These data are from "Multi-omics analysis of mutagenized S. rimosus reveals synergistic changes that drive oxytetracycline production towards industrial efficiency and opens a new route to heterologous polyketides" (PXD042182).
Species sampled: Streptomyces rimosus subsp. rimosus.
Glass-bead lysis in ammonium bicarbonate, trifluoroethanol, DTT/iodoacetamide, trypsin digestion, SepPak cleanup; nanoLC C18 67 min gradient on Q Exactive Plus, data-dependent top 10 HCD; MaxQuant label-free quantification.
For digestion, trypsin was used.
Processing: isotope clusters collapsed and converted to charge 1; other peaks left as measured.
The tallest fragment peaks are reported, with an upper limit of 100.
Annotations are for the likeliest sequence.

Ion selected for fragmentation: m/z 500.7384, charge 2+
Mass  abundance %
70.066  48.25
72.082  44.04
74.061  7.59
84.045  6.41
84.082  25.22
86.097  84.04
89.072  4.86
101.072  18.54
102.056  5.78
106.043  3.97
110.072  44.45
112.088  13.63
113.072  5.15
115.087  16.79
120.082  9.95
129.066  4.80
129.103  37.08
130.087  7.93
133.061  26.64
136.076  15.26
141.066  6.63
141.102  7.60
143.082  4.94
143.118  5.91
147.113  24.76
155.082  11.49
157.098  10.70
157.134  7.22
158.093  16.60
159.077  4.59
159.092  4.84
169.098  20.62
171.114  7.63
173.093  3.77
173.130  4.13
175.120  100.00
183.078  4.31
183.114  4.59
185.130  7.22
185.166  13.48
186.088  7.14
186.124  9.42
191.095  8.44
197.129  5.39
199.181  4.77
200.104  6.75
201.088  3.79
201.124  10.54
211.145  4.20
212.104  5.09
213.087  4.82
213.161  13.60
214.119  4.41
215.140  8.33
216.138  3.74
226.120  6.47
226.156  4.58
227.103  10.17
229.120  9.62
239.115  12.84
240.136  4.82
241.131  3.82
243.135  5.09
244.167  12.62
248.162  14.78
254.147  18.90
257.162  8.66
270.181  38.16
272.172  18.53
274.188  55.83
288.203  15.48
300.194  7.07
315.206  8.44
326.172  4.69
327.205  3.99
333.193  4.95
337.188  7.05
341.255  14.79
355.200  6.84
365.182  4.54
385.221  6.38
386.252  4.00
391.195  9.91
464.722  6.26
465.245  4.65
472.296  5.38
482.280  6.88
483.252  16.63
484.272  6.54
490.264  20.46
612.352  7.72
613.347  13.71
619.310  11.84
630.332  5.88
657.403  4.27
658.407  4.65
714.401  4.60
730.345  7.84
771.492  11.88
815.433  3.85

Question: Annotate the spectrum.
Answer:
175.120 y1 +R
391.195 y3 +TD
490.264 y4 +V
619.310 y5 +E
183.078 b2 +[-17.0265]-QA
158.093 y1-NH3
730.345 y6-NH3
365.182 y6-H2O^2
84.045 a1
155.082 a2
226.120 a3
72.082 Imm-V
74.061 Imm-T
101.072 Imm-Q
102.056 Imm-E
112.088 Imm-R-NH3

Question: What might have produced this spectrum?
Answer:
  [-17.0265]-QAAQEVTDR: 0.98

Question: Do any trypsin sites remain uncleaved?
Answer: The peptide contains none.

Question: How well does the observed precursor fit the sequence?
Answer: The theoretical value, m/z 500.7383, yields a relative error of +0.1 ppm.